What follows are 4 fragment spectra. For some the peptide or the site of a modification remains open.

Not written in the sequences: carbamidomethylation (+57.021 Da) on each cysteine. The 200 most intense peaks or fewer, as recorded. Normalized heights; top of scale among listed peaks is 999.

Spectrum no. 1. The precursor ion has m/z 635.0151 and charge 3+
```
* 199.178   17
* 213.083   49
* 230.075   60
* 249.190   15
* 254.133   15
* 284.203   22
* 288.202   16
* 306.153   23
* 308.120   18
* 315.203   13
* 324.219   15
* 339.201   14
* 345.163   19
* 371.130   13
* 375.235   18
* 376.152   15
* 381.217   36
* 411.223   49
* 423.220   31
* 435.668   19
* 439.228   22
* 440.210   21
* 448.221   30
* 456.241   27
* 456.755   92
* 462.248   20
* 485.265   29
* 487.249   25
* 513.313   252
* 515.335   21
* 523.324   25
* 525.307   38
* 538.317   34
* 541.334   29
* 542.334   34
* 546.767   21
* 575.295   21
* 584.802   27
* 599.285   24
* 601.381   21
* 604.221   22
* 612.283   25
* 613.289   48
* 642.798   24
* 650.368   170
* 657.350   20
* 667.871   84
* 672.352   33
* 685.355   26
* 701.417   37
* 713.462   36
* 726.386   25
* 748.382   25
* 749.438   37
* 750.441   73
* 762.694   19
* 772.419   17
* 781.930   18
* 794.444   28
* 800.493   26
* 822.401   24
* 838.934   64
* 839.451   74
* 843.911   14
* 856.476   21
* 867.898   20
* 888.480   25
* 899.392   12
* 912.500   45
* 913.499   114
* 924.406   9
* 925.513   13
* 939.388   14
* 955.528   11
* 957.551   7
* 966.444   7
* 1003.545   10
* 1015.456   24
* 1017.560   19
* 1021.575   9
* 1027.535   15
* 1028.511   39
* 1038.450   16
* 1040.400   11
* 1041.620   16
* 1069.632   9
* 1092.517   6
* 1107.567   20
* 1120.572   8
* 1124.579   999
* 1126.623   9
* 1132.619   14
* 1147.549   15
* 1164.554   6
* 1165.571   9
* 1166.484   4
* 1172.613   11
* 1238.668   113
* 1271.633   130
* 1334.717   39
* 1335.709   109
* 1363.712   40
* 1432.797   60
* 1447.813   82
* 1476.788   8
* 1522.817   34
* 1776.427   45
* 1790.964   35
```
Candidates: {"LLNN(deam)LPLPDYVHPQLR": "80%", "LLN(deam)NLPLPDYVHPQLR": "20%"}
Organism: Mus musculus
Labelled peaks for the leading candidate:
a2	199.178
NN(deam) internal	230.075
y2	288.202
PQL internal	339.201
PLPD internal	423.220
NN(deam)LP internal	440.210
b4	456.241
y7²⁺	456.755
VHPQ internal	462.248
y4	513.313
y5	650.368
y11²⁺	667.871
PLPDYV internal	685.355
y6	749.438
y13²⁺	781.930
y14²⁺	838.934
y7	912.500
y8	1027.535
y9-NH3	1107.567
y9	1124.579
y11	1334.717
y12	1447.813

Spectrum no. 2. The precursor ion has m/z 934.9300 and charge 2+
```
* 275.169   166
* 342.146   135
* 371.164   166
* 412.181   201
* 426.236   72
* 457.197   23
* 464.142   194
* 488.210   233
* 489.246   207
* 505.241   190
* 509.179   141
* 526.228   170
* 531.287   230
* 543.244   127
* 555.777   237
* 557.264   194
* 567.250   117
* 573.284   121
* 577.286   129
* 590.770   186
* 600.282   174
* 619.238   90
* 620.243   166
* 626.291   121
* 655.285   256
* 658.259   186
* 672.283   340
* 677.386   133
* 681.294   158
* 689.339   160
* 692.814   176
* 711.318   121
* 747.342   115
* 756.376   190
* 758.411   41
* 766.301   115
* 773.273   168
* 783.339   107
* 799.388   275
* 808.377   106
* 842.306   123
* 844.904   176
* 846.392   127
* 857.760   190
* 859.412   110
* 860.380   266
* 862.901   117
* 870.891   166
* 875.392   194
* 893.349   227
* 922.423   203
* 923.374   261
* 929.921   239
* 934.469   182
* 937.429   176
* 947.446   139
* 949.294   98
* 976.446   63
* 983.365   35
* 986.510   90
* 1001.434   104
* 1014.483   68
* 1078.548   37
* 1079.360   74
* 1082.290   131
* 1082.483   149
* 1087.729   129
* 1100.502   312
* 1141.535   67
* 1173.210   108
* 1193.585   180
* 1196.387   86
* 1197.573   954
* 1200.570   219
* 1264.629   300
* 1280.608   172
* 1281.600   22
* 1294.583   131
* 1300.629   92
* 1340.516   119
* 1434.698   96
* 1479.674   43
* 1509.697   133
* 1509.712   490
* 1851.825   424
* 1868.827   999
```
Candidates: {"GSQSPQSPPGAQGNWN(deam)QK": "75%", "GSQSPQSPPGAQGN(deam)WNQK": "20%"}
Organism: Mus musculus
Labelled peaks for the leading candidate:
y2	275.169
b4-H2O	342.146
AQGN internal	371.164
b5	457.197
b6-H2O	567.250
y11-NH3²⁺	590.770
b7	672.283
y6	747.342
y16²⁺	862.901
y7	875.392
b11-H2O	976.446
y10	1100.502
y11	1197.573
b15	1479.674
y14	1509.712

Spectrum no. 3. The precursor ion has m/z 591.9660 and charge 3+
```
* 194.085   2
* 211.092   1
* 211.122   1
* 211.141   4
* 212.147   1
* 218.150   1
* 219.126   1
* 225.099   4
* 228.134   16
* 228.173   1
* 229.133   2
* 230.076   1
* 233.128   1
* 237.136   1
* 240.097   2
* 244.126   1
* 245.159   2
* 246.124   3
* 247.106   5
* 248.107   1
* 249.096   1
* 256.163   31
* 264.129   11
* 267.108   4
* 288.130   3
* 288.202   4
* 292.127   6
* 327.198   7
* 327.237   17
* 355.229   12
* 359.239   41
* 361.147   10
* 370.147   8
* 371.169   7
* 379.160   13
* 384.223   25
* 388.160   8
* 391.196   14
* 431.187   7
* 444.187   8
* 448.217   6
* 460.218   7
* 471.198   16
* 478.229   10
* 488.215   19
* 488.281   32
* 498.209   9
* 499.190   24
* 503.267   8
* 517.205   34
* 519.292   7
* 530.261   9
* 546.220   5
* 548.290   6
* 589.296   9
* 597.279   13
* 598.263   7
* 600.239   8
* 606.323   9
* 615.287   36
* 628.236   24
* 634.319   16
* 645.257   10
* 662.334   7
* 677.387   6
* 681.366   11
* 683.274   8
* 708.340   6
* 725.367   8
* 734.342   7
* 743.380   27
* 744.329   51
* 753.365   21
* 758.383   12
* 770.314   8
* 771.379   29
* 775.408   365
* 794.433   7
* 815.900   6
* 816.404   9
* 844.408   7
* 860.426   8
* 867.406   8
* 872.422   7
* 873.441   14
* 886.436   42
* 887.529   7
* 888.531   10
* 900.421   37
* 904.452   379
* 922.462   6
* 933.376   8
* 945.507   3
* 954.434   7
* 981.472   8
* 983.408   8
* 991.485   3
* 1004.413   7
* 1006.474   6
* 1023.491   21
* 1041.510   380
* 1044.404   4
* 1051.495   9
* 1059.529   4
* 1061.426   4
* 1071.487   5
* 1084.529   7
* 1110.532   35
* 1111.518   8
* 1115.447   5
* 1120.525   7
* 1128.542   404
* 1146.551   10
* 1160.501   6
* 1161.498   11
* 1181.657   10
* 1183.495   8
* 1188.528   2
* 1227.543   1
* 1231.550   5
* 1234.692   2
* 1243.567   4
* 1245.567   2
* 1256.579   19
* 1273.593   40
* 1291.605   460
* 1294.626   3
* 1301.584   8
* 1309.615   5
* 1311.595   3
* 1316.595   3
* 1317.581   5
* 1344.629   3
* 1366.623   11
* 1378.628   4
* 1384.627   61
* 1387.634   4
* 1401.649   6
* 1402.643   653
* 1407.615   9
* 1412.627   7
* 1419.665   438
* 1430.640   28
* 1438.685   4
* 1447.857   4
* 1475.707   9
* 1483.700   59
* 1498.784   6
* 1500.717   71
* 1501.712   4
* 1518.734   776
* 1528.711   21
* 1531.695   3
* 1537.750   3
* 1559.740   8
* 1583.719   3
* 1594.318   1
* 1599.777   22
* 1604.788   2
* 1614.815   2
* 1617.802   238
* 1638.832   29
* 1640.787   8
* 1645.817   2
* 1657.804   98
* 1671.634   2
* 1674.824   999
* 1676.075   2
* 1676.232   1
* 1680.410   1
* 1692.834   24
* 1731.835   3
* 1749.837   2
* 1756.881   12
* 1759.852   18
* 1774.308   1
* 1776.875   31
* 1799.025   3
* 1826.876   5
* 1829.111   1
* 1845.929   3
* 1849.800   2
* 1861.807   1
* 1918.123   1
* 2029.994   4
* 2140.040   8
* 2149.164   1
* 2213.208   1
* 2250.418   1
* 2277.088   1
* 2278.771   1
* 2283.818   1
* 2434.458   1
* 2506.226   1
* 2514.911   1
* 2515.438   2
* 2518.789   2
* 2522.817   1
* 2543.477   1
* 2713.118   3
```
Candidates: {"VGVVQYSHEGT(-h2o)FEAIR": "85%"}
PTMs: dehydration on T11 | Organism: Mus musculus
Labelled peaks:
SH internal	225.099
VQ internal	228.134
a3	228.173
HE-H2O internal	249.096
b3	256.163
HE internal	267.108
y2	288.202
QY internal	292.127
y3	359.239
QYS internal	379.160
GVVQ internal	384.223
YSH internal	388.160
VQY internal	391.196
VQYS internal	478.229
y4	488.281
YSHE internal	517.205
y7-NH3	758.383
y7	775.408
y8-H2O	886.436
y8	904.452
b9-H2O	981.472
y9-H2O	1023.491
y9	1041.510
y10-H2O	1110.532
y10-NH3	1111.518
y10	1128.542
y11-H2O	1273.593
y11	1291.605
y12-H2O	1401.649
y12-NH3	1402.643
y12	1419.665
y13-H2O	1500.717
y13-H2O M+1	1501.712
y13	1518.734
b15	1599.777
y14	1617.802
y15-NH3	1657.804
y15	1674.824

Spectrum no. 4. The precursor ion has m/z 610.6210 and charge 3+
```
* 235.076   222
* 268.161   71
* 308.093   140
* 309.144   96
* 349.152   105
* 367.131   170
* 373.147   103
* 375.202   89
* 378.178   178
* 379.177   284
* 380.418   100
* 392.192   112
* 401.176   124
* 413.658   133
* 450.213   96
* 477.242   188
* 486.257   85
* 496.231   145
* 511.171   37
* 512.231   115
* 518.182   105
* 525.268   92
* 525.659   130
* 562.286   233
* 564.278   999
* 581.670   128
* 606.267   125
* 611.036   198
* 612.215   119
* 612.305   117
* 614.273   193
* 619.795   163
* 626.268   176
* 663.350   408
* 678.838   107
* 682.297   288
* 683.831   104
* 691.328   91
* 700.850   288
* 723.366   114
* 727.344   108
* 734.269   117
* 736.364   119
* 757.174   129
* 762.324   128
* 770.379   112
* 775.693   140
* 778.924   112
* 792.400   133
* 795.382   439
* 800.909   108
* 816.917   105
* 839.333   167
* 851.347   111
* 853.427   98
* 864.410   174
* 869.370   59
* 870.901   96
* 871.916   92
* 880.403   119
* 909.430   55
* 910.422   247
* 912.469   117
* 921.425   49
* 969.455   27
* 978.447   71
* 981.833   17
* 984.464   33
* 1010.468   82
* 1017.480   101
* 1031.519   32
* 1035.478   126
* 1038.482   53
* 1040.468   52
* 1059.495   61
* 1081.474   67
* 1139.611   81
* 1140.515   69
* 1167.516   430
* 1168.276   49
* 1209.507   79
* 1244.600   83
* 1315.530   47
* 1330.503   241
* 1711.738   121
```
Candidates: {"AN(deam)LMHNLGGEEVSVACK": "70%", "ANLMHN(deam)LGGEEVSVACK": "30%"}
Organism: Mus musculus
Labelled peaks for the leading candidate:
y3	378.178
y4	477.242
LMHN internal	496.231
y5	564.278
y6	663.350
b6	682.297
y13-H2O²⁺	691.328
y7	792.400
b7	795.382
y16-H2O²⁺	870.901
b9	909.430
y8	921.425
y9	978.447
a10	1010.468
y10-H2O	1017.480
y10	1035.478
b10	1038.482
b11	1167.516
y12-H2O	1244.600

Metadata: The sample under study is from Mus musculus. Digestion was done with trypsin. Measured on timsTOF Pro. Charge deconvolution was applied to those fragments whose charge was readable.